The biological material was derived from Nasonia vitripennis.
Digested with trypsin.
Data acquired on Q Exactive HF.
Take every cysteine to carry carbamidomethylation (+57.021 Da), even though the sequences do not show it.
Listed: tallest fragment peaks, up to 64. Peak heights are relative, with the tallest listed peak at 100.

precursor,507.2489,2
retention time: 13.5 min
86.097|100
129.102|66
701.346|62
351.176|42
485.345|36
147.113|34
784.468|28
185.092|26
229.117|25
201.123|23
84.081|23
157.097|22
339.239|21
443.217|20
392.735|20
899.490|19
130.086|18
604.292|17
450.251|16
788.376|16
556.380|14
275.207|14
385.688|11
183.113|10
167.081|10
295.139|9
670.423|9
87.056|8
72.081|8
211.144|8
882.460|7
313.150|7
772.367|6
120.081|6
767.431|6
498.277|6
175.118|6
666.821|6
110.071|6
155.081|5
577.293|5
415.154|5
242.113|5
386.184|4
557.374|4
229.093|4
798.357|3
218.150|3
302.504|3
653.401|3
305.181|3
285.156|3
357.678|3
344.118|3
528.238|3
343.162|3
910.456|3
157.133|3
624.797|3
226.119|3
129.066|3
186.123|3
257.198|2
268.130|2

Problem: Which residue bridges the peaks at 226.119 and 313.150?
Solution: The interval measures 87.031 and matches serine (S), residue mass 87.032.

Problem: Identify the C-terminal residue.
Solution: That is lysine (K).

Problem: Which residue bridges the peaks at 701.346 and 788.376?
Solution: Gap of 87.030 observed, consistent with residue mass 87.032 for serine (S).

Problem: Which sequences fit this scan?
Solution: AGPSPPSDASK
Posterior probability: 98%

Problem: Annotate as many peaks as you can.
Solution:
Imm-K-17 84.081
b2 129.066
y1-18 129.102
y1-17 130.086
y1 147.113
b3 226.119
internal GPS 242.113
a4 285.156
b4-18 295.139
y3 305.181
b4 313.150
y7^2 351.176
y8-18^2 385.688
y9^2 443.217
y6 604.292
y7 701.346
y8 788.376
Probably co-isolated: LDNNAPLKK (2+), giving b2 229.117, y2 275.207, b3 343.162, y4 485.345, b5 528.238, y5 556.380, y6 670.423, y7 784.468, y8 899.490